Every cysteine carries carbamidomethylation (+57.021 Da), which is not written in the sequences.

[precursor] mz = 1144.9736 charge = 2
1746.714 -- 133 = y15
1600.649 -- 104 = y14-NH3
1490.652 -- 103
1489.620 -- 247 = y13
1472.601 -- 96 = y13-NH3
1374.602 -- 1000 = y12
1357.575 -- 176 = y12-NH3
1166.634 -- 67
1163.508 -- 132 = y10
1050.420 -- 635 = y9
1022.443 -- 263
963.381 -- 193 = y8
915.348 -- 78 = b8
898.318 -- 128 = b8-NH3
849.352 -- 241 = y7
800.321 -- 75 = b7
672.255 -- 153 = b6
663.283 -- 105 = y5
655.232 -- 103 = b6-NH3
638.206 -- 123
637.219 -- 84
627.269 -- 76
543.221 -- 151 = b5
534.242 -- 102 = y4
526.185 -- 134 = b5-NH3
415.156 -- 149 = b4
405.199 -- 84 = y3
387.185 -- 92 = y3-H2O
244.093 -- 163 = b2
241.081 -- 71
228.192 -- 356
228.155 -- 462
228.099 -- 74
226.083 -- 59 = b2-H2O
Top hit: DQGNQEQDPNISNGEEEEEK (prob. 0.99)
PTMs: none
Molecular formula: C89H137N27O44
Calculated monoisotopic mass: 2287.9313 Da
Precursor error: +0.6 ppm
Bond coverage: 13 of 19
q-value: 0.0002
Protein match: SPARC-like protein 1 (SPARCL1, Q14515)

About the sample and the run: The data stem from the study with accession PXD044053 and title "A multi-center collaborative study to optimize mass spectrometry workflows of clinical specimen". The biological source of the sample is Homo sapiens. The peptides result from digestion with trypsin. The fragmentation method was HCD.